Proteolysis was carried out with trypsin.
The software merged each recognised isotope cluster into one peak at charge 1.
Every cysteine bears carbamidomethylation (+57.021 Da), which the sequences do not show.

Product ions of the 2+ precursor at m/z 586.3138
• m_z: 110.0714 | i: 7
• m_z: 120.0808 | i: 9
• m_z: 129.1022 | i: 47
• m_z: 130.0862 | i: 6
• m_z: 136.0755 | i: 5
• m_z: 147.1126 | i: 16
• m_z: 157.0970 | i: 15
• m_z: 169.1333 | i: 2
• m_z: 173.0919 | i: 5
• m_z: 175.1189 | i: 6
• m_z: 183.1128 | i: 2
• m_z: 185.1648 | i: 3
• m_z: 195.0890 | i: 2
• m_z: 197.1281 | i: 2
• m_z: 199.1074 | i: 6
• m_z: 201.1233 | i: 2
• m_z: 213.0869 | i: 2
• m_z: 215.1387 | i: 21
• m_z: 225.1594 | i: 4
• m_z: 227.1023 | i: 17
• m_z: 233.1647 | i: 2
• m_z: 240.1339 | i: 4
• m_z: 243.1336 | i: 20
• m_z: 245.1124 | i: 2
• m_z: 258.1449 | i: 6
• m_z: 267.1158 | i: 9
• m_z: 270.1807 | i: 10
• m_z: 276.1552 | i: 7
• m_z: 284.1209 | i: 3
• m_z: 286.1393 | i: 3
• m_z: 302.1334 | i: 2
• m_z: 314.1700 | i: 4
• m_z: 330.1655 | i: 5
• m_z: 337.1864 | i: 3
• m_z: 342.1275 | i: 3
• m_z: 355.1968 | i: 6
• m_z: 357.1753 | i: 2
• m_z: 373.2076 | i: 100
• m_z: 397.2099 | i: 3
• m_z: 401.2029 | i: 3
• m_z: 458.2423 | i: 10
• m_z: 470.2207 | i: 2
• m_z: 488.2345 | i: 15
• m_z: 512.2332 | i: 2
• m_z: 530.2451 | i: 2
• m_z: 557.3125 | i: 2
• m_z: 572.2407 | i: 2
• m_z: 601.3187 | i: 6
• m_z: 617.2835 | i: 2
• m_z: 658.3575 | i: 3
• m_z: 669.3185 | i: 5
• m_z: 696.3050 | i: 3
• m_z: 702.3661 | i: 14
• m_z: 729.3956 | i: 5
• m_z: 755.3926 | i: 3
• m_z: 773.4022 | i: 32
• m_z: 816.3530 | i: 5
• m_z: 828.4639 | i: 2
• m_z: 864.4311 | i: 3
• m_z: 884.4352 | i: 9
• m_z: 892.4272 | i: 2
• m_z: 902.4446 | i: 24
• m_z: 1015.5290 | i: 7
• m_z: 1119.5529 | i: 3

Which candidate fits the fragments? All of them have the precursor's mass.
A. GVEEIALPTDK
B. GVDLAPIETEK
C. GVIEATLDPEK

Answer: C
The matched b and y ions number 4 for A, 4 for B and 11 for C.

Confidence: high, 99%
Ion assignments: 129.1022 [a2]; 130.0862 [y1-NH3]; 147.1126 [y1]; 157.0970 [b2]; 173.0919 [int(AT)]; 197.1281 [int(TL-H2O)]; 199.1074 [int(PE-CO)]; 213.0869 [int(DP)]; 215.1387 [int(TL)]; 227.1023 [int(PE)]; 243.1336 [int(IE)]; 258.1449 [y2-H2O]; 270.1807 [b3]; 276.1552 [y2]; 302.1334 [int(EAT)]; 314.1700 [int(IEA)]; 330.1655 [int(TLD)]; 342.1275 [int(DPE)]; 355.1968 [y3-H2O]; 373.2076 [y3]; 401.2029 [int(ATLD)]; 470.2207 [y4-H2O]; 488.2345 [y4]; 601.3187 [y5]; 702.3661 [y6]; 755.3926 [y7-H2O]; 773.4022 [y7]; 884.4352 [y8-H2O]; 902.4446 [y8]; 1015.5290 [y9]